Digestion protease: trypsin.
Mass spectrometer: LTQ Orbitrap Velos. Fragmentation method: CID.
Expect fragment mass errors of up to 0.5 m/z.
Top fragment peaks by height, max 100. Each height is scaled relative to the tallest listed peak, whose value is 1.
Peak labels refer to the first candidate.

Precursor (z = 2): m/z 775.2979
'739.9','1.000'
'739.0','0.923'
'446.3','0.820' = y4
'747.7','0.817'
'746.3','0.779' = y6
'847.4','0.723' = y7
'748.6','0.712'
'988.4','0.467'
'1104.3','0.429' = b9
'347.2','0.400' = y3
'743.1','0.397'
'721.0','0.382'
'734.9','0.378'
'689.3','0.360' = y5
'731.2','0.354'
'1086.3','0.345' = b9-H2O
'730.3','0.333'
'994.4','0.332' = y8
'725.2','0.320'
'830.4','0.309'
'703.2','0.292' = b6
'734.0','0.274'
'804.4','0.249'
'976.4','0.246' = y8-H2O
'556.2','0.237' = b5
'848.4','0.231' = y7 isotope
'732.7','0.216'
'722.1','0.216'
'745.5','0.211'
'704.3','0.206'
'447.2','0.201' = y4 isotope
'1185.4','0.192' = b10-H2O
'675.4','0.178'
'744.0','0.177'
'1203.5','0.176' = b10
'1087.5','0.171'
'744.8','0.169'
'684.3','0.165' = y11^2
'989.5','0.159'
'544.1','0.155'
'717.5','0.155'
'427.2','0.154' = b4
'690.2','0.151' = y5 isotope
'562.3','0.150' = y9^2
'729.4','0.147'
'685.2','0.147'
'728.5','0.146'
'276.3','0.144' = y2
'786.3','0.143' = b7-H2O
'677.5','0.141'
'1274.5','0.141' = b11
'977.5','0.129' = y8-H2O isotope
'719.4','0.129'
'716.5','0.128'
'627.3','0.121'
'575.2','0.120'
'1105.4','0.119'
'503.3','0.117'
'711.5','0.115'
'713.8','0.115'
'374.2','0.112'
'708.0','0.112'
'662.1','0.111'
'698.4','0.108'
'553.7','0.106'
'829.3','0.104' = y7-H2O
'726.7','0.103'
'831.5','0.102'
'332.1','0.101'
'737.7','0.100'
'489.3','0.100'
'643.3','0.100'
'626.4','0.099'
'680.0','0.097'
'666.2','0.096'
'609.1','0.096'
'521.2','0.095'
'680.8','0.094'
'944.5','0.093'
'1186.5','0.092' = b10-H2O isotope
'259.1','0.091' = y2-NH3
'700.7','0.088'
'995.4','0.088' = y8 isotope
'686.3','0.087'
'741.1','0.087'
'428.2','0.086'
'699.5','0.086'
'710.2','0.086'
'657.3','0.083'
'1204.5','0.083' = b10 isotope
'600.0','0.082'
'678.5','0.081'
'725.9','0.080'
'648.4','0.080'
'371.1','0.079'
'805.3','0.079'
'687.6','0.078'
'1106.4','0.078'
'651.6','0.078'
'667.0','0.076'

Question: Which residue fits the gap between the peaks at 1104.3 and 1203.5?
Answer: Here the gap is 99.2, a match for valine (V) with its residue mass of 99.1.

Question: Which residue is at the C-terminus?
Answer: R, that is, arginine.

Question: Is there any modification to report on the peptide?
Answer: Yes. Modification list: cyclisation to pyroglutamate on the N-terminus, oxidation on M6 and phosphorylation on Y9.

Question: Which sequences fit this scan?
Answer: (-17.03)-QADEEM(+15.99)TGY(+79.97)VATR - near certain

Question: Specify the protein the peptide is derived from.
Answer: Mitogen-activated protein kinase 11 (MAPK11, Q15759), residues 174 to 186.

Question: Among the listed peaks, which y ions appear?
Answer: y2, y3, y4, y5, y6, y7, y8, y9 and y11.